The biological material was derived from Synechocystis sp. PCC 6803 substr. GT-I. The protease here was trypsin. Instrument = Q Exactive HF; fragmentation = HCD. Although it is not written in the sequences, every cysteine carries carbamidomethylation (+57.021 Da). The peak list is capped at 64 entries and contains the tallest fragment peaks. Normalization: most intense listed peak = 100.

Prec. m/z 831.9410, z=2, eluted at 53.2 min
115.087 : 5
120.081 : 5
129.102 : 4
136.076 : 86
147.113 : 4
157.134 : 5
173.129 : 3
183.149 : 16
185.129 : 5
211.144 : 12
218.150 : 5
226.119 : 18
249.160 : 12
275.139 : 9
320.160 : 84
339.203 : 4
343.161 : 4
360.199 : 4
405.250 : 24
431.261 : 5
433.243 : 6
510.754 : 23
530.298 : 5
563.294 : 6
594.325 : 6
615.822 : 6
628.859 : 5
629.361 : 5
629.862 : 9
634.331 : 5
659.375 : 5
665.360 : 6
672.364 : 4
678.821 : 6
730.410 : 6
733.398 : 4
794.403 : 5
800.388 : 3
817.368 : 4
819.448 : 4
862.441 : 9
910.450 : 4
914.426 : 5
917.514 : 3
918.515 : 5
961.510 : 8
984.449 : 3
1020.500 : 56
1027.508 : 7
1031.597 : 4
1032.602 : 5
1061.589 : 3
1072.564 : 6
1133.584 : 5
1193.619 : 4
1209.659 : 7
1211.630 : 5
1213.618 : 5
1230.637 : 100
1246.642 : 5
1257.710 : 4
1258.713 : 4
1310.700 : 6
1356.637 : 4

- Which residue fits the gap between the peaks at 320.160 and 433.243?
  The gap equals 113.083 and corresponds to leucine or isoleucine (L/I), which has a residue mass of 113.084.

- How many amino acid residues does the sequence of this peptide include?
  15 residues.

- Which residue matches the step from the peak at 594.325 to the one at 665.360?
  That is a gap of 71.035, so it matches alanine (A) (residue mass 71.037).

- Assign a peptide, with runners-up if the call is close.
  {"VGYIPLPEEAYNLGK": "99%"}

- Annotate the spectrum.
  {"a2": 129.102, "Imm-Y": 136.076, "y1": 147.113, "internal-IP-CO": 183.149, "internal-IP": 211.144, "b3": 320.160, "a4": 405.250, "y4": 431.261, "b4": 433.243, "y9²⁺": 510.754, "b5": 530.298, "y5": 594.325, "y11²⁺": 615.822, "y6": 665.360, "y12²⁺": 672.364, "y7": 794.403, "y9": 1020.500, "y10": 1133.584, "y11-NH3": 1213.618, "y11": 1230.637}
Further peaks fit a co-eluting peptide: LGFTGDLVEVAPGYAR, 2+, precursor 832.94. Ions: y5 563.294, y6 634.331, y7 733.398, y8 862.441, y9 961.510, y12 1246.642